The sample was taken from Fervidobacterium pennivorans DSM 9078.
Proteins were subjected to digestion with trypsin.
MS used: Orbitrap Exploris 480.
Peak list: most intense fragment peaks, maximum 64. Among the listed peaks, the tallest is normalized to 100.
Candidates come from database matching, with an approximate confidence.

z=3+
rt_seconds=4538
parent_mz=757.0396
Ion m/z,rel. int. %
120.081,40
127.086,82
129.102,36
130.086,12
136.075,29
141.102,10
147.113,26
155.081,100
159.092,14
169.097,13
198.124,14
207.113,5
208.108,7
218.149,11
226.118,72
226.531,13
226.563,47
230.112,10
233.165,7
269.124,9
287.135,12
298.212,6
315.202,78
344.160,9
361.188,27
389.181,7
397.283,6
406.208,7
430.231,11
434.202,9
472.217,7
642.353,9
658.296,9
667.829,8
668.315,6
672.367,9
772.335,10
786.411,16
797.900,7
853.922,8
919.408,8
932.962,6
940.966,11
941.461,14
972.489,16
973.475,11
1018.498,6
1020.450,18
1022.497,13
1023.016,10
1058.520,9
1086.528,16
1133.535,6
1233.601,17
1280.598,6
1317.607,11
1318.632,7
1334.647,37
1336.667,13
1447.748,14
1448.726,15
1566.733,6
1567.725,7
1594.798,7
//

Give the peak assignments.
mz,ion
147.11,y(1)
218.15,y(2)
315.20,y(3)
430.23,y(4)
672.37,y(6)
786.41,y(7)
972.49,y(8)
1086.53,y(9)
1233.60,y(10)
1334.65,y(11)
667.83,y(11)²⁺
1594.80,y(13)
797.90,y(13)²⁺
940.97,y(16)²⁺
1022.50,y(17)²⁺
155.08,b(2)
226.12,b(3)
389.18,b(4)
129.10,y(1)-H2O
130.09,y(1)-NH3
208.11,b(3)-H2O
1018.50,b(10)-H2O
1280.60,b(12)-NH3
127.09,a(2)
198.12,a(3)
361.19,a(4)
141.10,int(PA-CO)
169.10,int(PA)
230.11,int(TQ)
269.12,int(GTQ-H2O)
287.14,int(GTQ)
434.20,int(GTQF)
472.22,int(NNKD)
120.08,immonium F
136.08,immonium Y
159.09,immonium W
941.46,y(16)²⁺ isotope

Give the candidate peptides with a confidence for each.
GPAYGTQFITFNWNNKDPAK (confidence 0.99)

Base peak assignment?
The peak at m/z 155.081 belongs to b(2), i.e. the first 2 residues (GP), charge 1+.

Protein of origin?
ABC-type dipeptide transport system, periplasmic component (Ferpe_1837, H9UEE5), residues 298 to 317.

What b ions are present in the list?
b2, b3 and b4.

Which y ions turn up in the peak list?
y1, y2, y3, y4, y6, y7, y8, y9, y10, y11, y13, y16 and y17.